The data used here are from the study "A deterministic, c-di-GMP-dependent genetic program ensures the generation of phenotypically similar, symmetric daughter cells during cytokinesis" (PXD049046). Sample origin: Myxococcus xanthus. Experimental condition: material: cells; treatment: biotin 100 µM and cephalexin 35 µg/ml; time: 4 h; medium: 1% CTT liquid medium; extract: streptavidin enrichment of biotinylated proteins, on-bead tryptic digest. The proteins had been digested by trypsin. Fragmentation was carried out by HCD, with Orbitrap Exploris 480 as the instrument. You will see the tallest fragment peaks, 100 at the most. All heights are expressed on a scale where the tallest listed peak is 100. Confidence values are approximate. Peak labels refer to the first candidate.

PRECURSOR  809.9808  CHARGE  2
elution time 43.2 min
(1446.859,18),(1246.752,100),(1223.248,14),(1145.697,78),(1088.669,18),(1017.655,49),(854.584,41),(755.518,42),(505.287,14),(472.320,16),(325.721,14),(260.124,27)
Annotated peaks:
472.320  y4
755.518  y7 +ALV
854.584  y8 +V
1017.655  y9 +Y
1088.669  y10 +A
1145.697  y11 +G
1246.752  y12 +T
1446.859  y14 +SI
260.124  b3 +TAS
Suggested sequence: TASITGAYVALVLALR
Conf.: 99%
Could also be: none close
Theoretical neutral mass: 1617.9454 Da; Precursor mass error: +1.0 ppm; Cleavages seen: 9 of 15; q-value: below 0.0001; Protein: Ribonuclease PH (rph, Q1DAT4); Precursor neutral mass: 1617.947 Da; Residues whose order the peaks leave open: T1-A2, A10-V12, L13-R16